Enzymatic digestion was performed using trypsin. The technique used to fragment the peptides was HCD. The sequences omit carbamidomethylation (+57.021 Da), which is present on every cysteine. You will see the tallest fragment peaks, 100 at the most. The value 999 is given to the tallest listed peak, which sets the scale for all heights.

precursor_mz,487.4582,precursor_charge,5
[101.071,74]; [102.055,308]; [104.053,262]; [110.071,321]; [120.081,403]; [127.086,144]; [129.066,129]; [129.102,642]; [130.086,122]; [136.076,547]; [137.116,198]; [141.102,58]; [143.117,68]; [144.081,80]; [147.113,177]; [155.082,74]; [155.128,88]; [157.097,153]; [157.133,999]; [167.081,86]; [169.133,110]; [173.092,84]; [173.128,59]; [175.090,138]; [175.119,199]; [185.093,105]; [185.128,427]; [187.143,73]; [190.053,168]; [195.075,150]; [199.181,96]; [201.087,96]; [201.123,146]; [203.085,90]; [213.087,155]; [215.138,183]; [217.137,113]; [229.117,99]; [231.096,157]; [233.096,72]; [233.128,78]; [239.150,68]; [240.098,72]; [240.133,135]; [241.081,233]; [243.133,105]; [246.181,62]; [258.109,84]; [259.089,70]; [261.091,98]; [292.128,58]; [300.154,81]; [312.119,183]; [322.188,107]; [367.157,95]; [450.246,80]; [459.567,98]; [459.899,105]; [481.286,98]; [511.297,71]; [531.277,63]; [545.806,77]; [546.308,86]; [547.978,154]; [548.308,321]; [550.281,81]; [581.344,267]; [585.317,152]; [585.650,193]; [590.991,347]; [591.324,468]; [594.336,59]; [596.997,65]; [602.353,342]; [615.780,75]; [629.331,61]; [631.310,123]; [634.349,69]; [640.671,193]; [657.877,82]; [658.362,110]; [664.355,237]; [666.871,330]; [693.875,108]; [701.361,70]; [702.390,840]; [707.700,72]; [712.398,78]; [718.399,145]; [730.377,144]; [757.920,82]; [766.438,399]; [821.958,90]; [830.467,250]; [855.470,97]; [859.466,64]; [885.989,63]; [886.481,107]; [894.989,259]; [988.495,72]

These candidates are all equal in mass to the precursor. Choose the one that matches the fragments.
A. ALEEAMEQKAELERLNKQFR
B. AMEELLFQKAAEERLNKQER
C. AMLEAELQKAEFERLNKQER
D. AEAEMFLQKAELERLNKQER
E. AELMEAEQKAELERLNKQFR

Answer: A
Matched b and y ions: 17 for A, 3 for B, 5 for C, 3 for D and 15 for E.

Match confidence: high, 99%
Assignments: 101.071 is imm(Q), 102.055 is imm(E), 104.053 is imm(M), 120.081 is imm(F), 157.133 is a2, 175.119 is y1, 185.128 is b2, 322.188 is y2, 450.246 is y3, 481.286 is y7++, 511.297 is y12+++, 545.806 is y8++, 546.308 is y8++ isotope, 596.997 is y14+++, 602.353 is y9++, 615.780 is b11++, 640.671 is y15+++, 658.362 is y10-NH3++, 664.355 is y16+++, 666.871 is y10++, 693.875 is y11-NH3++, 702.390 is y11++, 757.920 is y12-NH3++, 766.438 is y12++, 821.958 is y13-NH3++, 830.467 is y13++, 885.989 is y14-H2O++, 886.481 is y14-NH3++, 894.989 is y14++